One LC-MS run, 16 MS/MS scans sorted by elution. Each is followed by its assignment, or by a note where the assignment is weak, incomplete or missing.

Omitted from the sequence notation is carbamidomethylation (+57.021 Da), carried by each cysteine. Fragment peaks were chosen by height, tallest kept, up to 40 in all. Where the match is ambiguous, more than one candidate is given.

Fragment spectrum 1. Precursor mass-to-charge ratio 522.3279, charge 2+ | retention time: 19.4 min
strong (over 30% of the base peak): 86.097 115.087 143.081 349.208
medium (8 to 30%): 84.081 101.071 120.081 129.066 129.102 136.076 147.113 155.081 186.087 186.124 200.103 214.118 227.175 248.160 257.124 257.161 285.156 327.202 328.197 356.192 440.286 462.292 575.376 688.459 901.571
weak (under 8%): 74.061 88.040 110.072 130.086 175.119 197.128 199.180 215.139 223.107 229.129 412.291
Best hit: AAGGVILITTK (almost certain)
Precursor mass error: +2.5 ppm
Residues whose order the peaks leave open: none
Ion assignments: imm(T) at 74.061, imm(K-17) at 84.081, imm(L/I) at 86.097, internal AG-28 at 101.071, a2 at 115.087, internal AG at 129.066, y1-18 at 129.102, y1-17 at 130.086, b2 at 143.081, y1 at 147.113, internal AGG at 186.087, internal IT-18 at 197.128, internal IL-28 at 199.180, b3 at 200.103, internal GGV at 214.118, internal IT at 215.139, internal IL at 227.175, a4 at 229.129, y2 at 248.160, b4 at 257.124, internal AGGV at 285.156, internal GGVI at 327.202, a5 at 328.197, y3 at 349.208, b5 at 356.192, y4 at 462.292, y5 at 575.376, y6 at 688.459, y9 at 901.571

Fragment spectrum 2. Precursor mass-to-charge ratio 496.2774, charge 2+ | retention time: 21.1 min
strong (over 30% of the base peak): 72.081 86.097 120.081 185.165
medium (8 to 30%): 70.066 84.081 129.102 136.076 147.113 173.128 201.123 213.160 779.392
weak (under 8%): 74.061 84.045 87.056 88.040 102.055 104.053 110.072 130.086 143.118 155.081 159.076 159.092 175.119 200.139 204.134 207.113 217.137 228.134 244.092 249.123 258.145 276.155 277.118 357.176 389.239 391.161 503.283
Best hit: LVFENLEK (more likely than not)
Ion assignments: imm(V) at 72.081, imm(E-18) at 84.045, imm(K-17) at 84.081, imm(L/I) at 86.097, imm(N) at 87.056, imm(E) at 102.055, imm(F) at 120.081, y1-18 at 129.102, y1-17 at 130.086, y1 at 147.113, a2 at 185.165, internal NL-28 at 200.139, b2 at 213.160, internal NL at 228.134, internal EN at 244.092, internal FE-28 at 249.123, y2-18 at 258.145, y2 at 276.155, internal FE at 277.118, internal ENL at 357.176, y3 at 389.239, internal FEN at 391.161, y4 at 503.283, y6 at 779.392

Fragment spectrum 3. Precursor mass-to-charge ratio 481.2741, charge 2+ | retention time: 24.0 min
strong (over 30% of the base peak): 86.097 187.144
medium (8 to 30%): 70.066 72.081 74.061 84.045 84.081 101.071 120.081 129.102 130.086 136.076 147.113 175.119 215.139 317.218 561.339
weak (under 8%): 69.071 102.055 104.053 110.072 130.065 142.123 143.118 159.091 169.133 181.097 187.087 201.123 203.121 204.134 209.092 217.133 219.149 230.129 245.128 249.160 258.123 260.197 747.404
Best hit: TIADPFIGK (more likely than not)
Ion assignments: imm(P) at 70.066, a1 at 74.061, imm(K-17) at 84.081, imm(L/I) at 86.097, imm(F) at 120.081, y1-18 at 129.102, y1-17 at 130.086, y1 at 147.113, a2 at 187.144, y2 at 204.134, b2 at 215.139, internal PF-28 at 217.133, internal PF at 245.128, y3 at 317.218, y5 at 561.339, y7 at 747.404

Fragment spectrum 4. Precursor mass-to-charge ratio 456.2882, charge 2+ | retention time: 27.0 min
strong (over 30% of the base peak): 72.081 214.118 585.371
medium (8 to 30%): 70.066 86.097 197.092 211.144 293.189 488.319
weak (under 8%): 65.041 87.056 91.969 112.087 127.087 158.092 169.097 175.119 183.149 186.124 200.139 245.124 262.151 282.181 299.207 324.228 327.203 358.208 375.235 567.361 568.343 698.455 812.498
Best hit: INVPLLSR (highly likely)
Precursor mass error: +2.0 ppm
Residues whose order the peaks leave open: I1-V3
Ion assignments: imm(P) at 70.066, imm(V) at 72.081, imm(L/I) at 86.097, imm(N) at 87.056, imm(R-17) at 112.087, y1-17 at 158.092, y1 at 175.119, internal PL-28 at 183.149, internal NV-28 at 186.124, a2 at 200.139, internal PL at 211.144, internal NV at 214.118, y2-17 at 245.124, y2 at 262.151, y5^2+ at 293.189, a3 at 299.207, internal PLL at 324.228, b3 at 327.203, y3-17 at 358.208, y3 at 375.235, y4 at 488.319, y5-18 at 567.361, y5-17 at 568.343, y5 at 585.371

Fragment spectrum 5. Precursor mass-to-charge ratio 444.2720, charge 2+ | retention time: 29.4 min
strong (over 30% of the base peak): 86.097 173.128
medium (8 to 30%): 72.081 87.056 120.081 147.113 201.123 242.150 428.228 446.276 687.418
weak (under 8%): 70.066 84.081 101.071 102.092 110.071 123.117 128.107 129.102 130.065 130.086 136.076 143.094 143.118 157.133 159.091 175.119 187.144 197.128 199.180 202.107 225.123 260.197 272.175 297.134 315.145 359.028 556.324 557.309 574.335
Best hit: SLIQWIK (highly likely)
Precursor mass error: +2.0 ppm
Residues whose order the peaks leave open: S1-L2
Ion assignments: imm(K-17) at 84.081, imm(L/I) at 86.097, imm(Q) at 101.071, y1-18 at 129.102, y1-17 at 130.086, y1 at 147.113, imm(W) at 159.091, a2 at 173.128, b2 at 201.123, internal IQ at 242.150, y2 at 260.197, internal QW at 315.145, internal IQW at 428.228, y3 at 446.276, y4-18 at 556.324, y4-17 at 557.309, y4 at 574.335, y5 at 687.418

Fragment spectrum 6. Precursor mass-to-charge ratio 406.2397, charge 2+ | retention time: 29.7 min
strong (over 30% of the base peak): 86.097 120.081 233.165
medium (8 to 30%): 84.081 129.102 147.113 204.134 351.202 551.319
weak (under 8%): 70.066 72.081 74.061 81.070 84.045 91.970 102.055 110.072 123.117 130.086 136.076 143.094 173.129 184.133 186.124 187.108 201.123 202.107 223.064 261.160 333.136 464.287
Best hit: LFSLFGK (highly likely)
Precursor mass error: +1.1 ppm
Residues whose order the peaks leave open: L1-F2
Ion assignments: imm(K-17) at 84.081, imm(L/I) at 86.097, imm(F) at 120.081, y1-18 at 129.102, y1-17 at 130.086, y1 at 147.113, internal SL-28 at 173.129, y2-18 at 186.124, y2-17 at 187.108, internal SL at 201.123, y2 at 204.134, a2 at 233.165, b2 at 261.160, y3 at 351.202, y4 at 464.287, y5 at 551.319

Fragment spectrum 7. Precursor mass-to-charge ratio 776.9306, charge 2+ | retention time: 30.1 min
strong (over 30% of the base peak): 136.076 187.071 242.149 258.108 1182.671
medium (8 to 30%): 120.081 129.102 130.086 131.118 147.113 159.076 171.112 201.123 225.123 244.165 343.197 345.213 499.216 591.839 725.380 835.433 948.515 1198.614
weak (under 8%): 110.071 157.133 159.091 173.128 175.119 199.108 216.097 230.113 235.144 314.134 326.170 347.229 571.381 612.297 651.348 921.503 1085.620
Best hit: GEALPTDGQLLLTPK (highly likely)
Precursor mass error: -2.7 ppm
Residues whose order the peaks leave open: G1-E2, T6-L10
Ion assignments: y1-18 at 129.102, y1-17 at 130.086, y1 at 147.113, a2 at 159.076, internal PT-28 at 171.112, b2 at 187.071, internal PT at 199.108, a3 at 230.113, internal QL at 242.149, y2 at 244.165, b3 at 258.108, internal PTD at 314.134, y3 at 345.213, internal PTDGQ at 499.216, y5 at 571.381, y11^2+ at 591.839, internal PTDGQL at 612.297, y10 at 1085.620, y11 at 1182.671

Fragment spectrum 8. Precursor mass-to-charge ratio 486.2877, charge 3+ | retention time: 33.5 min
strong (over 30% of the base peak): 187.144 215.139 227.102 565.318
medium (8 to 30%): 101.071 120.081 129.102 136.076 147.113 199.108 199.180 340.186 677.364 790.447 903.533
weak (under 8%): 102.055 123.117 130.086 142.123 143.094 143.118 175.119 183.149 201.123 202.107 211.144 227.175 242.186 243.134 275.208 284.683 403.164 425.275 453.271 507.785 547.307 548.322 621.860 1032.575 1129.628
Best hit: LTLTFKADGHIIK (less likely)
Ion assignments: imm(F) at 120.081, y1-18 at 129.102, y1-17 at 130.086, y1 at 147.113, y3^2+ at 187.144, internal II-28 at 199.180, b2 at 215.139, internal II at 227.175, y2-18 at 242.186, y10^2+ at 565.318, y11^2+ at 621.860, y10 at 1129.628

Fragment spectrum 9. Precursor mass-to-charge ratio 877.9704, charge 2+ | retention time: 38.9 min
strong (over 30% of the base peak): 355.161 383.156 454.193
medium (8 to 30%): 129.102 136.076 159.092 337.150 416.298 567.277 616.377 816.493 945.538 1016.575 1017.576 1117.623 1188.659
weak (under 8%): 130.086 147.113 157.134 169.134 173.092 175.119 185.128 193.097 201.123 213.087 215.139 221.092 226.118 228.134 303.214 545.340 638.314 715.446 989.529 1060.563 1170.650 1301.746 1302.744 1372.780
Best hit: not identified

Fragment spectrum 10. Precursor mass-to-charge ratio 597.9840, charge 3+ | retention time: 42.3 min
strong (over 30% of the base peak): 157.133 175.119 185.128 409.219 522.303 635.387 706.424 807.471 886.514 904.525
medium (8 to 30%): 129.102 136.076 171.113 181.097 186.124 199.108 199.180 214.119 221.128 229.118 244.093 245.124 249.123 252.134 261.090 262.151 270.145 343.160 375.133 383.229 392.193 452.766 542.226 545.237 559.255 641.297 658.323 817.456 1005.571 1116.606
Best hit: LAMENVETPTALIFSR (almost certain)
Precursor mass error: +3.6 ppm
Residues whose order the peaks leave open: L1-A2, M3-N5
Ion assignments: a2 at 157.133, internal TP-28 at 171.113, y1 at 175.119, internal TP-18 at 181.097, b2 at 185.128, internal NV-28 at 186.124, internal TP at 199.108, internal NV at 214.119, internal VE at 229.118, internal EN at 244.093, y2-17 at 245.124, internal PTA-18 at 252.134, internal ME at 261.090, y2 at 262.151, internal PTA at 270.145, internal ENV at 343.160, internal MEN at 375.133, internal PTAL at 383.229, y3-17 at 392.193, y3 at 409.219, y8^2+ at 452.766, y4 at 522.303, b5-17 at 542.226, b5 at 559.255, y5 at 635.387, b6-17 at 641.297, b6 at 658.323, y6 at 706.424, y7 at 807.471, y8-18 at 886.514, y8 at 904.525, y9 at 1005.571, y10-18 at 1116.606

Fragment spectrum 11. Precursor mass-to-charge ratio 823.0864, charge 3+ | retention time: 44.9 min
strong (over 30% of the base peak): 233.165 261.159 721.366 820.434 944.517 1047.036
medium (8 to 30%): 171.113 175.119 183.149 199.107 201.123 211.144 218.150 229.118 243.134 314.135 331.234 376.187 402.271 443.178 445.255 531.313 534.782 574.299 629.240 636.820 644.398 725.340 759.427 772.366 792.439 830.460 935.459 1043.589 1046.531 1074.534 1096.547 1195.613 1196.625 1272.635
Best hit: no reliable match

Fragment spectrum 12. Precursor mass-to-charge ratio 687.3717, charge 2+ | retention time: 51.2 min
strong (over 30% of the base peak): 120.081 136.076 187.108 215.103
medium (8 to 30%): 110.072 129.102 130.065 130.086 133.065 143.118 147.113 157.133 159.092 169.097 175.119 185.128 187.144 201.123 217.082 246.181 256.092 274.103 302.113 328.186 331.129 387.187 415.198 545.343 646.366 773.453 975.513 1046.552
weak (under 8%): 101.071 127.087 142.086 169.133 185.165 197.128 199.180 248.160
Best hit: unidentified

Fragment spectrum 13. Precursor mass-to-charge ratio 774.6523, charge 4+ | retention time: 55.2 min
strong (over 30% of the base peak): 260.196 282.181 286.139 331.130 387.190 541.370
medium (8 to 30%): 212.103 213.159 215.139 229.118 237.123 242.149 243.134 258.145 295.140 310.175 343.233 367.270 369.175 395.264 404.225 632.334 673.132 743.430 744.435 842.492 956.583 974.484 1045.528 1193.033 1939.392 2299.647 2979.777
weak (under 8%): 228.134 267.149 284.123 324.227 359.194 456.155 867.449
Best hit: unknown

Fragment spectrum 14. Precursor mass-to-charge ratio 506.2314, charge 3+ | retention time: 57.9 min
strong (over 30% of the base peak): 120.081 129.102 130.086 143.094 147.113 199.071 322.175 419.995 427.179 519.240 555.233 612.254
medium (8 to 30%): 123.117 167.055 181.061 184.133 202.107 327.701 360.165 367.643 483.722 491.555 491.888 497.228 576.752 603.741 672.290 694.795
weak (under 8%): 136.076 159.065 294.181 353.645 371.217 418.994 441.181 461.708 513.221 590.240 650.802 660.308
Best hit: unknown

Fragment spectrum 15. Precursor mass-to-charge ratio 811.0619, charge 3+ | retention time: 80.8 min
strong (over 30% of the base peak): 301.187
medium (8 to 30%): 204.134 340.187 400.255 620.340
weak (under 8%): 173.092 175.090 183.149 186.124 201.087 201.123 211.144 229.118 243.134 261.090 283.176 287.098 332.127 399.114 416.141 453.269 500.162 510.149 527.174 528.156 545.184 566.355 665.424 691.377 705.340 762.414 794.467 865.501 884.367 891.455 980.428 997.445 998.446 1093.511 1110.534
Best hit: no peptide assigned

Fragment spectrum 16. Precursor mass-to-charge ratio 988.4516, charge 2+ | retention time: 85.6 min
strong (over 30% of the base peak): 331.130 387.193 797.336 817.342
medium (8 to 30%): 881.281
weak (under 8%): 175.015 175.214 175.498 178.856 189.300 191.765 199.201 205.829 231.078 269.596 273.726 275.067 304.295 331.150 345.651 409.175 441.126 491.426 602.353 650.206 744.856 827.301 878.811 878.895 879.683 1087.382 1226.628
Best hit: unassigned

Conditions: The proteins underwent trypsin digestion. Acquired on Q Exactive with HCD.